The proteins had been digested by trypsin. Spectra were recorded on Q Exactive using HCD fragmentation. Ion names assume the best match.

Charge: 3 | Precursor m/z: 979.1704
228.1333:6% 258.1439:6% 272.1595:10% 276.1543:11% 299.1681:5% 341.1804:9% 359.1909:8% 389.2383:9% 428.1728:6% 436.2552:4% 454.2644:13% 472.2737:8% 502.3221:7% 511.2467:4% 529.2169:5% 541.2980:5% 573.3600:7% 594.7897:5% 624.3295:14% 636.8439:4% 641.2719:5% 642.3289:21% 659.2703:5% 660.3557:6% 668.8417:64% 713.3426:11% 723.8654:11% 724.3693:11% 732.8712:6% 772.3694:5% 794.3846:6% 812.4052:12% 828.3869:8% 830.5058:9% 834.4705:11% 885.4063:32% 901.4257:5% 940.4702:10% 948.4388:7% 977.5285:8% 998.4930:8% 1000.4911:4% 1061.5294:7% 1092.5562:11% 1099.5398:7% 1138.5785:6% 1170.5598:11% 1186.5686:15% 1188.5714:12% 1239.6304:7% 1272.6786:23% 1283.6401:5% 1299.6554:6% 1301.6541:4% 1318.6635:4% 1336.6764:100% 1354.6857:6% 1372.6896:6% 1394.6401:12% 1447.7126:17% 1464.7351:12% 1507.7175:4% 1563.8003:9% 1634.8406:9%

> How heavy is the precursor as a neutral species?
2934.489 Da = 3 × (m/z − 1.00728).

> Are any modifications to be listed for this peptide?
Yes - oxidation on M20.

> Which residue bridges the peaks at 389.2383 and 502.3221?
Gap of 113.0838 observed, consistent with residue mass 113.0841 for leucine or isoleucine (L/I).

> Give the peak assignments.
276.1543	y2
389.2383	y3
502.3221	y4
573.3600	y5
977.5285	y9
1092.5562	y10
1239.6304	y11
1336.6764	y12
668.8417	y12(2+)
1464.7351	y13
732.8712	y13(2+)
1563.8003	y14
1634.8406	y15
1138.5785	y21(2+)
272.1595	b3
359.1909	b4
472.2737	b5
660.3557	b7
1188.5714	b12
1301.6541	b13
1372.6896	b14
258.1439	y2-H2O
1272.6786	y12-CH4SO
1318.6635	y12-H2O
636.8439	y12-CH4SO(2+)
1447.7126	y13-NH3
723.8654	y13-H2O(2+)
341.1804	b4-H2O
454.2644	b5-H2O
541.2980	b6-H2O
1170.5598	b12-H2O
1283.6401	b13-H2O
1354.6857	b14-H2O
228.1333	internal-VQ
299.1681	internal-AVQ
428.1728	internal-PDSQ
724.3693	y13-H2O(2+)+i

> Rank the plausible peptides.
SLASLSTPDSQTIAVQPFDM[Oxidation]GSLALIEK 99%

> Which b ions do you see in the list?
b3, b4, b5, b7, b12, b13 and b14.

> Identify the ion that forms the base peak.
That's y12 at m/z 1336.6764, in other words the last 12 residues (PFDMGSLALIEK), charge 1+.

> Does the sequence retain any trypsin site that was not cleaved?
The peptide contains none.